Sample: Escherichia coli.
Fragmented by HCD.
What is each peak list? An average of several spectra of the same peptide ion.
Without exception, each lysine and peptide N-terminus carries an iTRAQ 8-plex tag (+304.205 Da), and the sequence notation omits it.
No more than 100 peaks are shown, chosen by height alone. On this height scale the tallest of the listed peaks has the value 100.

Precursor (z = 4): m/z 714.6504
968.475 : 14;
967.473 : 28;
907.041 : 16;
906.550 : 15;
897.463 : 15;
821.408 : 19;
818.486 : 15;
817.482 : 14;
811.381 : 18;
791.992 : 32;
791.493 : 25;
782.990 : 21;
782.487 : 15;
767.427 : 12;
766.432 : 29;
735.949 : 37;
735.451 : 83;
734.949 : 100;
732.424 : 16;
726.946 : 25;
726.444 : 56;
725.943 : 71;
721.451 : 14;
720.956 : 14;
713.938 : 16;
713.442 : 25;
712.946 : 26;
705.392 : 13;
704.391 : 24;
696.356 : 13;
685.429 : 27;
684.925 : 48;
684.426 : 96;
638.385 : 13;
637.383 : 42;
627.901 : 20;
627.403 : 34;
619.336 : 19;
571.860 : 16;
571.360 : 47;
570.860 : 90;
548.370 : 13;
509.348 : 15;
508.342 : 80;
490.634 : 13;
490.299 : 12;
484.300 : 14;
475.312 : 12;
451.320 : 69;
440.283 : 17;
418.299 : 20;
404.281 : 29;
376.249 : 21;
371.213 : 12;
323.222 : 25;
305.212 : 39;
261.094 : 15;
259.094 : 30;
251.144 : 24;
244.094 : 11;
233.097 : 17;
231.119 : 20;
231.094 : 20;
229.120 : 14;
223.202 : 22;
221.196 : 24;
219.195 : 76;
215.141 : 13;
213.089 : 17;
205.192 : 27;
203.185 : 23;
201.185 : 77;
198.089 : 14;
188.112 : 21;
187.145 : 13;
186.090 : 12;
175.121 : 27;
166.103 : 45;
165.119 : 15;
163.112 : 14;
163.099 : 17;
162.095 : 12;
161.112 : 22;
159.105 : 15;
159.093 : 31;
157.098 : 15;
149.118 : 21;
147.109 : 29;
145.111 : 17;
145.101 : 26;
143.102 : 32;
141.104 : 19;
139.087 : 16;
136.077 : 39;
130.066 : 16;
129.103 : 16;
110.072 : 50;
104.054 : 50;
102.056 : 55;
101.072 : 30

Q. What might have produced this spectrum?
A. VALRPLADINTIFTEMEEGK (confidence 99%)

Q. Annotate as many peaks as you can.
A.
- immonium E, 102.056
- immonium M, 104.054
- cleaved tag, 305.212
- b1, 404.281
- y1, 451.320
- b2, 475.312
- y2, 508.342
- y2 13C, 509.348
- b8^2, 570.860
- b8^2 13C, 571.360
- b8^2 13C2, 571.860
- b9^2, 627.403
- b9^2 13C, 627.901
- y3, 637.383
- y3 13C, 638.385
- b10^2, 684.426
- b10^2 13C, 684.925
- b10^2 13C2, 685.429
- b11-18^2, 725.943
- b11-18^2 13C, 726.444
- b11-18^2 13C2, 726.946
- b11^2, 734.949
- b11^2 13C, 735.451
- b11^2 13C2, 735.949
- y4, 766.432
- y4 13C, 767.427
- b12-18^2, 782.487
- b12-17^2, 782.990
- b12^2, 791.493
- b12^2 13C, 791.992
- y5, 897.463
- b14-18^2, 906.550
- b14-18^2 13C, 907.041

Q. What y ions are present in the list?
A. y1, y2, y3, y4 and y5.

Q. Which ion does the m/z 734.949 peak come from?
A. The peak at m/z 734.949 is assigned to b11^2, which represents the first 11 residues (VALRPLADINT), charge 2+.